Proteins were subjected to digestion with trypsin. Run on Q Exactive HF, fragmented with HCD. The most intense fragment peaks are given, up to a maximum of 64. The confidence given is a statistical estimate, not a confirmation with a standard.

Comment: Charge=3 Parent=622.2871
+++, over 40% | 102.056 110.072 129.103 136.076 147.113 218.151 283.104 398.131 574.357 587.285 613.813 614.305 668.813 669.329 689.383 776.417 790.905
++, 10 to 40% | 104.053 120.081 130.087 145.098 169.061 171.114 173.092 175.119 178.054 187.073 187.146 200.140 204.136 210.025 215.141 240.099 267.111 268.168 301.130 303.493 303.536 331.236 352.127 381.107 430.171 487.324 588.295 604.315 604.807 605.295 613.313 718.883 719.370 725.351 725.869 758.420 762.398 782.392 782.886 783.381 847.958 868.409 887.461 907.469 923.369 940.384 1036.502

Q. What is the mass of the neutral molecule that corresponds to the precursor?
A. Neutral mass = 3 × (m/z − 1.00728) = 1863.839 Da.

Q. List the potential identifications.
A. EGNDLYHEMSDSGVIAK
Estimated confidence: 0.99

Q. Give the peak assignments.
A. a1 102.056, Imm-M 104.053, Imm-H 110.072, y1-H2O 129.103, y1-NH3 130.087, Imm-Y 136.076, y1 147.113, b2-H2O 169.061, b2 187.073, y2-H2O 200.140, y2 218.151, int HE 267.111, b3-H2O 283.104, int YH 301.130, y3 331.236, b4-H2O 398.131, int YHE 430.171, y5 487.324, y6 574.357, y11²⁺ 587.285, y12²⁺ 668.813, y7 689.383, y13²⁺ 725.351, y8 776.417, y16²⁺ 868.409, y9 907.469, b8-H2O 940.384, y10 1036.502

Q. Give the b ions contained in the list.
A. b2.

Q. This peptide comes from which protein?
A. ATP synthase subunit beta (atpD, A0ABT6TWT1, Cohnella hashimotonis), residues 189 to 205.